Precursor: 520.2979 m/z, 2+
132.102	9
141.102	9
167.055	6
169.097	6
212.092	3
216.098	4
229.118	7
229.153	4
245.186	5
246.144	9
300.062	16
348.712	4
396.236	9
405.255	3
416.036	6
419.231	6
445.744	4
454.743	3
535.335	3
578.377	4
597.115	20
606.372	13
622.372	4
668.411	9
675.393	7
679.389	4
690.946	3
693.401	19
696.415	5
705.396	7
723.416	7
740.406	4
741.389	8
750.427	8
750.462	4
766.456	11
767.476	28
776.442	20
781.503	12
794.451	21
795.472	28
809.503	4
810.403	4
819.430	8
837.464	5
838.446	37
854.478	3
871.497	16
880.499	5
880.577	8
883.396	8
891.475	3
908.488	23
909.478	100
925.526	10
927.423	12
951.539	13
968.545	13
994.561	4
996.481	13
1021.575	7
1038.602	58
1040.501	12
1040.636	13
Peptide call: APARPLSTNL
Chance of being right: 99%
Modified residues: none; Monoisotopic mass: 1038.5822 Da; Precursor error: -0.9 ppm; Bond coverage: 7 of 9; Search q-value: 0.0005; Measured neutral mass: 1038.581 Da
Labelled peaks:
132.102 y1
246.144 y2
871.497 y8
968.545 y9
169.097 b2
396.236 b4
606.372 b6
693.401 b7
794.451 b8
908.488 b9
454.743 b9^2
229.118 y2-17
854.478 y8-17
675.393 b7-18
776.442 b8-18
891.475 b9-17
445.744 b9-18^2
141.102 a2
578.377 a6
766.456 a8
880.499 a9
535.335 internal PARPL

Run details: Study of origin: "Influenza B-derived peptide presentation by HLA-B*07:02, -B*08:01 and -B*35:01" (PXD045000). Organism: Homo sapiens. Conditions of this sample: strain: C1R.B*07:02; material: B-lymphoblastoid cells; genotype: transfected with HLA-B*07:02; treatment: uninfected; extract: HLA class I peptides immunopurified with W6/32 antibody; fraction: pool 3. A protease was not used on the sample before the peptides were measured. The mass spectrometer was Q Exactive.